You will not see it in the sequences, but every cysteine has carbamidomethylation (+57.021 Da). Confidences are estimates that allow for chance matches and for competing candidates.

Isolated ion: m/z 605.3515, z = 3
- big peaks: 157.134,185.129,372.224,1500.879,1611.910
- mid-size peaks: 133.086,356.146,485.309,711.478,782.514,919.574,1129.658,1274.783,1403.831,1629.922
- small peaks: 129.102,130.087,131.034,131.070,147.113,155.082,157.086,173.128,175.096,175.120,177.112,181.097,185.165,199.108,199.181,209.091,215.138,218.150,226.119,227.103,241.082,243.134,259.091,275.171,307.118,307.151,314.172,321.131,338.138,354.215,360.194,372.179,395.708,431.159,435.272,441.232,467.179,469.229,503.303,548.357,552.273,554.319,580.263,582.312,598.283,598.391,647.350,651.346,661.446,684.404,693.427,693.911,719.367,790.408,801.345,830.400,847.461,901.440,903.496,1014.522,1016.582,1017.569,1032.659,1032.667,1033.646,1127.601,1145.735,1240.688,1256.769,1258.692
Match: AIEPEEILHALLLPGAK
Conf.: 99%
Other possibilities: n/a
Modified residues: none; Formula: C84H140N20O24; Calculated mass: 1813.0349 Da; Cleavages seen: 15 of 16; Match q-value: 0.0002; Observed mass: 1813.033 Da; Order not shown by the fragments: A1-I2
What each peak is:
y_1	147.113
y_2	218.150
y_3	275.171
y_4	372.224
y_5	485.309
y_6	598.391
y_7	711.478
y_8	782.514
y_9	919.574
y_10	1032.659
y_11	1145.735
y_12	1274.783
y_13	1403.831
y_14	1500.879
y_15	1629.922
b_2	185.129
b_3	314.172
y_1-H2O	129.102
y_1-NH3	130.087
y_4-H2O	354.215
y_12-H2O	1256.769
y_13-NH3^2	693.911
y_15-H2O	1611.910
b_9-H2O	1014.522
a_2	157.134
internal PG	155.082
internal EP-CO	199.108
internal EP-H2O	209.091
internal IE-CO	215.138
internal PGA	226.119
internal EP	227.103
internal EE-H2O	241.082
internal IE	243.134
internal EE	259.091
internal EPE-H2O	338.138
internal EPE	356.146
internal EEI	372.179
internal ILHA	435.272
internal IEPE	469.229
internal PEEIL	582.312

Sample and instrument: Sample from Arabidopsis thaliana. Enzyme: trypsin. MS/MS acquired on Q Exactive HF. The peak lists were processed by MaxQuant, which moves fragments of known charge to their 1+ m/z.